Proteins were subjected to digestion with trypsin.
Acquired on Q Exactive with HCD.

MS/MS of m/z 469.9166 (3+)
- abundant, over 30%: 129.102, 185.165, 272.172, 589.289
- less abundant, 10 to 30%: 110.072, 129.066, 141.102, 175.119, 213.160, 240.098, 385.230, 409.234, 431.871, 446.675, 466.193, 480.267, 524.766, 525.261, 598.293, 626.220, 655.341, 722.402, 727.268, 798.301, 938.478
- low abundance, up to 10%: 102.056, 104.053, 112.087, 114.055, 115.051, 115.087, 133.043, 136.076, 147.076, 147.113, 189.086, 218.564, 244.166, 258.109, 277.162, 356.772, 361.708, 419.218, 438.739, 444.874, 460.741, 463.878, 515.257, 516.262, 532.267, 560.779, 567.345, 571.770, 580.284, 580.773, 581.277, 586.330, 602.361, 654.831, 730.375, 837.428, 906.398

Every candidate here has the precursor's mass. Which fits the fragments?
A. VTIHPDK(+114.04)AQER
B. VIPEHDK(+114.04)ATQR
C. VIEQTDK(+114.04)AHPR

Choose C, VIEQTDK(+114.04)AHPR.

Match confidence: 99%
Assignments: 102.056 (E immonium); 110.072 (H immonium); 112.087 (R-NH3 immonium); 175.119 (y1); 185.165 (a2); 213.160 (b2); 240.098 (internal EQ-H2O); 258.109 (internal EQ); 272.172 (y2); 361.708 (y5 2+); 409.234 (y3); 419.218 (y6 2+); 460.741 (y7-H2O 2+); 480.267 (y4); 524.766 (y8-H2O 2+); 525.261 (y8-NH3 2+); 589.289 (y9-H2O 2+); 598.293 (y9 2+); 654.831 (y10 2+); 722.402 (y5); 837.428 (y6); 938.478 (y7)